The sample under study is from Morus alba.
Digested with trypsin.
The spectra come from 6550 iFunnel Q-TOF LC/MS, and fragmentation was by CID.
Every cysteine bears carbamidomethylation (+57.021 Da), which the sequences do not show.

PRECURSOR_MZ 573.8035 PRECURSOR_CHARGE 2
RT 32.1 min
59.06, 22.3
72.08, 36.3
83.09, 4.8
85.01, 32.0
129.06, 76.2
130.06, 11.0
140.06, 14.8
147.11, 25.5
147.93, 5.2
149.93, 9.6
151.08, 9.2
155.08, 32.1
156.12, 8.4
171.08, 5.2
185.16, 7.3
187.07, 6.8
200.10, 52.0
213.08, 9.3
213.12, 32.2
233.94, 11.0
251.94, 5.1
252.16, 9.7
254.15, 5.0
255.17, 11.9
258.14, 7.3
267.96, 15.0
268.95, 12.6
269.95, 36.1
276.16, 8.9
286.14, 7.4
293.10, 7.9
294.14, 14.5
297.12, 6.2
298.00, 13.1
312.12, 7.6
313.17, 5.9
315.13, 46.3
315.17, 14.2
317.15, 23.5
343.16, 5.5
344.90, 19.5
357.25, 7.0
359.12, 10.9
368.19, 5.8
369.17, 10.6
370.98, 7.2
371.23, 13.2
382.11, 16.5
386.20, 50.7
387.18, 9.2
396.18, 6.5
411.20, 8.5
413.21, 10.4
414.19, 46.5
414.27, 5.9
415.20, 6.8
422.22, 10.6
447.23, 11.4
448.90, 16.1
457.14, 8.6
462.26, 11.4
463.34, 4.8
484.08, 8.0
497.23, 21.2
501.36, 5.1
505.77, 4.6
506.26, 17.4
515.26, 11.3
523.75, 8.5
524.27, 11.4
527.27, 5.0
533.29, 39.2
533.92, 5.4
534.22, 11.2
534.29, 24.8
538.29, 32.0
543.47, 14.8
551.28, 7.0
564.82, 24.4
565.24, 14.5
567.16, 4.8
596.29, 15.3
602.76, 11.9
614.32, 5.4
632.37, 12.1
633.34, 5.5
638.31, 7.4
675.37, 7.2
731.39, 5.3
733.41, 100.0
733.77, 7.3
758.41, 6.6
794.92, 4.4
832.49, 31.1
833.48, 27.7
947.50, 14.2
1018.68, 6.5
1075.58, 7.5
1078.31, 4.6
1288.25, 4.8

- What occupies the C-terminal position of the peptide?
  K, lysine.

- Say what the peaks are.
  - y1, 147.11
- y2, 276.16
- y4, 462.26
- y5, 533.29
- y6, 632.37
- y7, 733.41
- y8, 832.49
- y9, 947.50
- y11, 1075.58
- y11++, 538.29
- b2, 129.06
- b3, 200.10
- b4, 315.13
- b5, 414.19
- b6, 515.26
- b7, 614.32
- b4-H2O, 297.12
- b5-H2O, 396.18
- b6-H2O, 497.23
- b7-H2O, 596.29
- a5, 386.20
- internal ADV, 286.14
- internal VTVA, 371.23
- imm(V), 72.08

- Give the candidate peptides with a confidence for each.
  1. AGADVTVASVEK | 0.99

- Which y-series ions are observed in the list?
  y1, y2, y4, y5, y6, y7, y8, y9 and y11.

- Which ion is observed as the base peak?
  The peak at m/z 733.41 is assigned to y7, which represents the last 7 residues (TVASVEK), charge 1+.

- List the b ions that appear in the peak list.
  b2, b3, b4, b5, b6 and b7.

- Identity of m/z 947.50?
  The m/z 947.50 peak is y9, meaning the last 9 residues (DVTVASVEK), charge 1+.